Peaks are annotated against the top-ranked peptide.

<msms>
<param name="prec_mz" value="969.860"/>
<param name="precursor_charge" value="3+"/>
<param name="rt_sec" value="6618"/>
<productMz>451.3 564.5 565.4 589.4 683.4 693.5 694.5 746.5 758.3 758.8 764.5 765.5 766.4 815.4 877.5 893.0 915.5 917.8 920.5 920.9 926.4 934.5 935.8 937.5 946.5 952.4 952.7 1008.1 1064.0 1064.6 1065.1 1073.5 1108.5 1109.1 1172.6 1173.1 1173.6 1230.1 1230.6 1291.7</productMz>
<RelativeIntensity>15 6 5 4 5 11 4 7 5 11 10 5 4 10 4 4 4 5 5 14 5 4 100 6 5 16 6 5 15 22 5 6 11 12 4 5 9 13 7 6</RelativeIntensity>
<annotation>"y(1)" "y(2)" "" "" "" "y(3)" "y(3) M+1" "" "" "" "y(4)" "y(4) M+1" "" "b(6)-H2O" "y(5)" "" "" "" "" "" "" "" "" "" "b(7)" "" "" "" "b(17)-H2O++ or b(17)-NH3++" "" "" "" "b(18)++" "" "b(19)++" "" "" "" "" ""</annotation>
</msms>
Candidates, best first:
* [+304.2071]-AVDGVSLTGWFTEDFTLAELK[+304.2071], probability 90%
Modified residues: a TMTpro tag on the N-terminus and a TMTpro tag on K21; Cleavages seen: 6 of 20; Protein: glycerophosphodiester phosphodiesterase (KY5_1352c, A0A291Q3N0); Position in protein: 132-152; Order not shown by the fragments: A1-L7, T8-T16

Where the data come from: Sample species: Streptomyces formicae. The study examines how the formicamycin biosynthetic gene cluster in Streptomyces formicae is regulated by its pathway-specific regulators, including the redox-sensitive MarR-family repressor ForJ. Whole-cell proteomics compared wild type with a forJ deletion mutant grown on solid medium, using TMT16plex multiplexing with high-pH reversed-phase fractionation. Conditions of this sample: material: whole-cell biomass; medium: SFM agar; time: 5 days growth. Cleavage enzyme: trypsin. MS instrument: Orbitrap Eclipse | fragmentation: CID. Expect fragment mass errors of up to 0.5 m/z.